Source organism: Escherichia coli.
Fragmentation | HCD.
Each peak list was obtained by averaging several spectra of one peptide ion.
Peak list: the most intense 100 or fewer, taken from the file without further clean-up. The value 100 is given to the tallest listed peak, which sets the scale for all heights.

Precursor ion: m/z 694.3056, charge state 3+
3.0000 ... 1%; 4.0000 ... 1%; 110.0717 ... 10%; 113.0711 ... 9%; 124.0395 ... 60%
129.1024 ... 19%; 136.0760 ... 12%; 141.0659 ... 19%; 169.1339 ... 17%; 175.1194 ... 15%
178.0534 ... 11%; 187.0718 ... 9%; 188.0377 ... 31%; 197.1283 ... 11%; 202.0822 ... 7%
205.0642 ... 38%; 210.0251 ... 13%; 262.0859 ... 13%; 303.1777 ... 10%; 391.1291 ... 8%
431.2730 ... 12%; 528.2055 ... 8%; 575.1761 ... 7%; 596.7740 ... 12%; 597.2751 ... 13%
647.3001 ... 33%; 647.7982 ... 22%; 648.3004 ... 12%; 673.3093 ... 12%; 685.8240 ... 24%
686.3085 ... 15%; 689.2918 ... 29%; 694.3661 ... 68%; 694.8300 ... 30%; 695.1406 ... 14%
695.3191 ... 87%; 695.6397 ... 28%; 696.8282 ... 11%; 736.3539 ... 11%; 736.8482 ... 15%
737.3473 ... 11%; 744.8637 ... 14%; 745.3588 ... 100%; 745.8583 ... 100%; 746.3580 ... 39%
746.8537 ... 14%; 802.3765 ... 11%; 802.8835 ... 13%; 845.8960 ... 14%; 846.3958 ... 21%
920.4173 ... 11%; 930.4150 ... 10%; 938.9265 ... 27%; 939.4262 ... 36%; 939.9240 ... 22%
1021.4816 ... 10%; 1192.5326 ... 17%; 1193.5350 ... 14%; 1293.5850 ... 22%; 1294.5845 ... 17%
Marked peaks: 175.12 (y1 +R), 303.18 (y2 +Q), 431.27 (y3 +K), 920.42 (y7), 1021.48 (y8 +T), 1192.53 (y10 +GN), 596.77 (y10++), 1293.59 (y11 +T), 647.30 (y11++), 696.83 (y12++ +V), 745.36 (y13++ +P), 802.38 (y14++ +N), 845.90 (y15++ +S), 938.93 (y17++ +GE), 205.06 (b2 +GM[Oxidation]), 262.09 (b3 +G), 391.13 (b4 +E), 736.35 (y13-H2O++), 736.85 (y13-NH3++), 930.42 (y17-NH3++), 141.07 (b2-CH4SO), 528.21 (b6-CH4SO), 575.18 (b6-NH3), 169.13 (internal PV-CO), 187.07 (internal GE), 197.13 (internal PV), 202.08 (internal SN), 597.28 (y10++ iso1), 647.80 (y11++ iso1), 648.30 (y11++ iso2), 737.35 (y13-NH3++ iso1), 745.86 (y13++ iso1), 746.36 (y13++ iso2), 746.85 (y13++ iso3), 802.88 (y14++ iso1), 846.40 (y15++ iso1), 939.43 (y17++ iso1), 939.92 (y17++ iso2), 1193.54 (y10 iso1), 1294.58 (y11 iso1)
Top candidate: GM[Oxidation]GESNPVTGNTC[Carbamidomethyl]DN[Deamidated]VKQR - secure, 98%
Protein match: Outer membrane protein A (ompA, P0A910)
Order taken from the database: G1-M2, G10-N11, C13-V16